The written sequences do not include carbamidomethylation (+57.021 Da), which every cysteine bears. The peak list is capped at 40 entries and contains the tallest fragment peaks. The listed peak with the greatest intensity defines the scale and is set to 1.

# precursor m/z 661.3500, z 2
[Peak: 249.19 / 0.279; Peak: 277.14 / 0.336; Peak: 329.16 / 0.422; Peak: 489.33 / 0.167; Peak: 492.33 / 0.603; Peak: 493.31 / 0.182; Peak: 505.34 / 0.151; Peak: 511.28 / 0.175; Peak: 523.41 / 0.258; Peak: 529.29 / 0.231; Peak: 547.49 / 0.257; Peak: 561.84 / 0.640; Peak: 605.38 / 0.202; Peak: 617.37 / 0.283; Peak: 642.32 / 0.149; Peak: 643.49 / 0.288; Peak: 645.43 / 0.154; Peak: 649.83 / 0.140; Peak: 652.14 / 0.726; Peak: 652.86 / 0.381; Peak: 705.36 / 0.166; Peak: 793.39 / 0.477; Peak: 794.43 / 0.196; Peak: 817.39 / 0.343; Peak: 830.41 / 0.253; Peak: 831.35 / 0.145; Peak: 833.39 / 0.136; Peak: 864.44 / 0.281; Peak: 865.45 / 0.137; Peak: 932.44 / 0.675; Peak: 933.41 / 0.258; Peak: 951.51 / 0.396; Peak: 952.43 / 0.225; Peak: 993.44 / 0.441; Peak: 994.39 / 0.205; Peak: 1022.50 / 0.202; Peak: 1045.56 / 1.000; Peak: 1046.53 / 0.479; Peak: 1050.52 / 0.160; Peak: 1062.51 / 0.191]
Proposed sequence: LYLDSLQNDLK (0.90)
Monoisotopic mass: 1320.6925 Da; Mass error: -5.4 ppm; Cleavages seen: 6 of 10; From protein: DUF1995 domain-containing protein (KP509_05G027900, A0A8T2US48); Order not shown by the fragments: L1-Y2, S5-L6, N8-D9, L10-K11
Assignments: 249.19 a_2+, 277.14 b_2+, 489.33 y_4+, 505.34 b_4+, 523.41 y_9++, 617.37 y_5+, 652.14 prec-H2O++, 705.36 b_6+, 817.39 y_7+, 833.39 b_7+, 932.44 y_8+, 933.41 y_8+ isotope, 1045.56 y_9+, 1046.53 y_9+ isotope, 1062.51 b_9+

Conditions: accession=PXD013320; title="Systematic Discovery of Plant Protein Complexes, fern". Taxonomy: Ceratopteris richardii. The sample: run type: fraction series; material: frond extract; extract: native extract, size exclusion chromatography. Proteolysis: trypsin. Instrument: Orbitrap Fusion. Fragments were measured at unit resolution, so match them within 0.5 m/z.